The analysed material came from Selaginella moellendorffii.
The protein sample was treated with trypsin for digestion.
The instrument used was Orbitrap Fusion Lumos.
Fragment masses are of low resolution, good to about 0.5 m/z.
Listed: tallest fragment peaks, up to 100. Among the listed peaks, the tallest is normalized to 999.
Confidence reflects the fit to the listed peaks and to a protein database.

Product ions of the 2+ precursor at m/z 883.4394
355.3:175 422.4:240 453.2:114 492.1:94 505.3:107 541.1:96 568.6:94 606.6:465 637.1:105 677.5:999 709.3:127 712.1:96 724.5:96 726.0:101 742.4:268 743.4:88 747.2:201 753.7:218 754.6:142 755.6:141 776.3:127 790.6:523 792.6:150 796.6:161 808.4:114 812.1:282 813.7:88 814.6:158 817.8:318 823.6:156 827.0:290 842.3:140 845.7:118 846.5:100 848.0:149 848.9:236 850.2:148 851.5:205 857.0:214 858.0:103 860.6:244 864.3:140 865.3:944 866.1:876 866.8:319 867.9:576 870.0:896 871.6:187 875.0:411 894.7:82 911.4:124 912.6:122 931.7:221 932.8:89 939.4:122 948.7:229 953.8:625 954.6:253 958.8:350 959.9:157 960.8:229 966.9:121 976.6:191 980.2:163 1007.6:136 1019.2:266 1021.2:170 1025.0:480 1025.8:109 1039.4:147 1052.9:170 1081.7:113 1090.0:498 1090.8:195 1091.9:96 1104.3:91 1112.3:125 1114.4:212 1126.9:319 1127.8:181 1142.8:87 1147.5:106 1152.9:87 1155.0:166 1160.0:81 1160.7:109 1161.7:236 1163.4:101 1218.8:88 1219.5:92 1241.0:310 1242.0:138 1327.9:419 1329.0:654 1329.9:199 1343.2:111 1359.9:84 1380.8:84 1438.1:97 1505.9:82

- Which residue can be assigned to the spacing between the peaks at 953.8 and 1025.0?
  For a gap of 71.2, the match is alanine (A), with residue mass 71.0.

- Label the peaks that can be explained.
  {"505.3": "y4", "606.6": "y5 +T", "677.5": "y6 +A", "790.6": "y7 +I", "953.8": "y8 +Y", "1025.0": "y9 +A", "1241.0": "y11 +DT", "1327.9": "y12 +S", "742.4": "b8", "813.7": "b9 +A", "976.6": "b10 +Y", "1090.0": "b11 +I", "1160.7": "b12 +A", "422.4": "b5-NH3", "724.5": "b8-H2O", "796.6": "b9-NH3", "1142.8": "b12-H2O", "743.4": "b8 iso1", "954.6": "y8 iso1", "1025.8": "y9 iso1", "1242.0": "y11 iso1"}

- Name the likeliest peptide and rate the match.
  GGPNLSDTAYIATTQTR
Confidence in the match: 99%